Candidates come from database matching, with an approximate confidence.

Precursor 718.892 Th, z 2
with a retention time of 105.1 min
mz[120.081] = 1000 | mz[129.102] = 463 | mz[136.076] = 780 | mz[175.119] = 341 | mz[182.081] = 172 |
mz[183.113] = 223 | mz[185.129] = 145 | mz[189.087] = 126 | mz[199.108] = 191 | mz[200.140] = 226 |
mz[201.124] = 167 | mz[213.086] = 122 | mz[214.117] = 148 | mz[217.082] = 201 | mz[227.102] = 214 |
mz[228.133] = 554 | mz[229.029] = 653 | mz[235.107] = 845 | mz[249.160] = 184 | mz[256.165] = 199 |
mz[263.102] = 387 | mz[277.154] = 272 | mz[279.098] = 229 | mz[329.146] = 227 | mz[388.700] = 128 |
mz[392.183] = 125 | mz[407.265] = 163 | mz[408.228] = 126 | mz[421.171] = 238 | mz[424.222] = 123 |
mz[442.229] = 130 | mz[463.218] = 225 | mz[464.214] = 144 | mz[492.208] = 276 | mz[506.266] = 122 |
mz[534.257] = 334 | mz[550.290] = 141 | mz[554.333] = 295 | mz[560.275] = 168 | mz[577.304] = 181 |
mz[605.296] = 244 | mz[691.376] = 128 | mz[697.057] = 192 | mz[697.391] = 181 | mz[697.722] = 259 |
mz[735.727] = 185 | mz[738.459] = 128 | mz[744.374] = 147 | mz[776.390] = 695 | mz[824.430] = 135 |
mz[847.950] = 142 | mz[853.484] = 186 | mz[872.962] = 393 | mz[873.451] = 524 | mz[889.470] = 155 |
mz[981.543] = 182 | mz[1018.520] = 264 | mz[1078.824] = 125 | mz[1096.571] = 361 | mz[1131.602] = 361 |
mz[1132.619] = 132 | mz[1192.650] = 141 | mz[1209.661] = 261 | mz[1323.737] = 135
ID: LNIDQDALFFLK
ID confidence: very high, 99%
Elemental formula: C68H105N15O19
Monoisotopic mass: 1435.7711 Da
Intensity explained: 24%
Backbone bonds with an ion: 7 of 11
Stretches of unproven order: L1-N2, A7-L8, F10-K12
Assigned peaks:
ion	m/z
imm(F)	120.081
y1-H2O	129.102
a2	200.140
b2	228.133
y3	407.265
int LFF	408.228
y4	554.333
y6	738.459
y7	853.484
y8	981.543
y9	1096.571
y10	1209.661

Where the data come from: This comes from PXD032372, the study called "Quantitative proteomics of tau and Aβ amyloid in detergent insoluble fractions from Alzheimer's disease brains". The sample derives from Homo sapiens. Recorded for this sample: material: frontal cortex; clinical group: Alzheimer's disease. Protease for the digest: trypsin. The measurements used Orbitrap Eclipse as the mass spectrometer and HCD for fragmentation.